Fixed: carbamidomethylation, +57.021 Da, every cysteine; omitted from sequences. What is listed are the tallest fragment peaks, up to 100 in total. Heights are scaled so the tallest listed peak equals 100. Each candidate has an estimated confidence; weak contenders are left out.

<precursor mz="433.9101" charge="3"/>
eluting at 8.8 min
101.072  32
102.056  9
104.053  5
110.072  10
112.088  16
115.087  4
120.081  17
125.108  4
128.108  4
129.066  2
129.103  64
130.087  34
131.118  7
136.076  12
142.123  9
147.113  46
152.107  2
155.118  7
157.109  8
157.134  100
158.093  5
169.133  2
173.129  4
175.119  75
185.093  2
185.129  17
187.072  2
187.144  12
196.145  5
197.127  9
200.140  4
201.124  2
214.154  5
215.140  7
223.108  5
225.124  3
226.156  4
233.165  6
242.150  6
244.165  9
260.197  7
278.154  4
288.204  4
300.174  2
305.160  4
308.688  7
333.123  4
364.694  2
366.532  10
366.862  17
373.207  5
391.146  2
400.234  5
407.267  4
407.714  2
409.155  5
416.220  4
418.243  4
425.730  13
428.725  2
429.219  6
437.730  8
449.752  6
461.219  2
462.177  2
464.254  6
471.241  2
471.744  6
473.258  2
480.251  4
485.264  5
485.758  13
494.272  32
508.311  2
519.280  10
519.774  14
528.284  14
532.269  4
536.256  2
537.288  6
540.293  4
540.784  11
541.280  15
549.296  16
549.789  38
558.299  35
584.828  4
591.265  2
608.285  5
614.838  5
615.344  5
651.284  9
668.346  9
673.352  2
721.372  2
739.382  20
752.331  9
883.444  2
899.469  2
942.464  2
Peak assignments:
101.072 immonium Q
102.056 immonium E
112.088 immonium R-NH3
157.109 y_1-H2O
157.134 a_2
158.093 y_1-NH3
175.119 y_1
185.129 b_2
244.165 y_3++
300.174 y_4-NH3++
308.688 y_4++
364.694 y_5-NH3++
373.207 y_5++
428.725 y_6-H2O++
429.219 y_6-NH3++
437.730 y_6++
485.264 y_7-H2O++
485.758 y_7-NH3++
494.272 y_7++
549.296 y_8-H2O++
549.789 y_8-NH3++
558.299 y_8++
614.838 y_9++
615.344 y_9++ isotope
Best match: ALQLEEERRR
Estimated confidence: 0.99
Not ruled out: none close
Precursor error: +2.3 ppm | Share of listed intensity explained: 44% | Bonds covered: 8 of 9 | From protein: Ezrin (Ezr, P26040) | Position in protein: 372-381 | Protein's organism: Mus musculus

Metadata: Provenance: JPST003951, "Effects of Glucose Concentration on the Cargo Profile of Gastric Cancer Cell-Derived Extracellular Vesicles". The sample comes from Mus musculus. Sample conditions: strain: GAN-KP gastric cancer cells; material: extracellular vesicles from conditioned medium. Digestion protease: trypsin. Acquired on Q Exactive.